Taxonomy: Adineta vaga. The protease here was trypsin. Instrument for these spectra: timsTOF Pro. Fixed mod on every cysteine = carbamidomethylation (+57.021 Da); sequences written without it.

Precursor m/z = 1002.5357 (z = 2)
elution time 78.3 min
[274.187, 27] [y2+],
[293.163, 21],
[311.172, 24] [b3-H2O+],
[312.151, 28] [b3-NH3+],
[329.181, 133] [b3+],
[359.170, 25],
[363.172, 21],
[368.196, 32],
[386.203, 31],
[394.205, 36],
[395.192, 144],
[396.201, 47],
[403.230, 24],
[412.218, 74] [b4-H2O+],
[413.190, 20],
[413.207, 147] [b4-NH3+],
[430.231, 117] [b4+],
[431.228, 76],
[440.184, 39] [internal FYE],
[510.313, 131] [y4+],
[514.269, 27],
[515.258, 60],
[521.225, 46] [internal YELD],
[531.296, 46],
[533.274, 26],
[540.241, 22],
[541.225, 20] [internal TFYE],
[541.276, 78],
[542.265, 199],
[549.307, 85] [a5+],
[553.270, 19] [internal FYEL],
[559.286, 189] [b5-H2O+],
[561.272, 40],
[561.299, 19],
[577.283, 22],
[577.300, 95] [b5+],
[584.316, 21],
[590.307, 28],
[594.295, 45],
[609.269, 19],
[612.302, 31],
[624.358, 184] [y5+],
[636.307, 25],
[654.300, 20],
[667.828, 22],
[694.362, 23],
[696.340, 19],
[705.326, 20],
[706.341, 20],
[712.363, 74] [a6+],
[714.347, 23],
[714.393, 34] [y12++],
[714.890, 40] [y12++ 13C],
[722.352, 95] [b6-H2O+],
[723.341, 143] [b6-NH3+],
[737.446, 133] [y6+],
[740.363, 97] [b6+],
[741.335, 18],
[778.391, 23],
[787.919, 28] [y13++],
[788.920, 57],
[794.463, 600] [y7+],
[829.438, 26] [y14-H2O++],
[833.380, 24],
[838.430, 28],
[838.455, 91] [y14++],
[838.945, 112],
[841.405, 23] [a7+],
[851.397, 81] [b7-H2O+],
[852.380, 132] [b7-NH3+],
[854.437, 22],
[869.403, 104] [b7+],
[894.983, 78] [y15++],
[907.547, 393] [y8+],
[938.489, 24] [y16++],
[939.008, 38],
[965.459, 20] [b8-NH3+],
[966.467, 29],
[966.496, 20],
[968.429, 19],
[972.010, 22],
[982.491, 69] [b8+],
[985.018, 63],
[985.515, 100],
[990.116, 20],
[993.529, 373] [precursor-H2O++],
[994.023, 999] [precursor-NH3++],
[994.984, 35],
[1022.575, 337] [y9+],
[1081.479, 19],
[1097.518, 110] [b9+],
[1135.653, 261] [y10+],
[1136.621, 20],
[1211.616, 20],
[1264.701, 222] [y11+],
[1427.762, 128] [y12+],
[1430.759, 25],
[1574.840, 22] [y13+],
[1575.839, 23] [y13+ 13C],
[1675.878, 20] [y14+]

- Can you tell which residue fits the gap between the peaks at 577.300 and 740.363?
  The step is 163.063; tyrosine (Y) has residue mass 163.063 and matches it.

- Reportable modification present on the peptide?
  None.

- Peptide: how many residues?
  Residue count: 17.

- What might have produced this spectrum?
  1. QSLTFYELDLGLNHVVR | 99%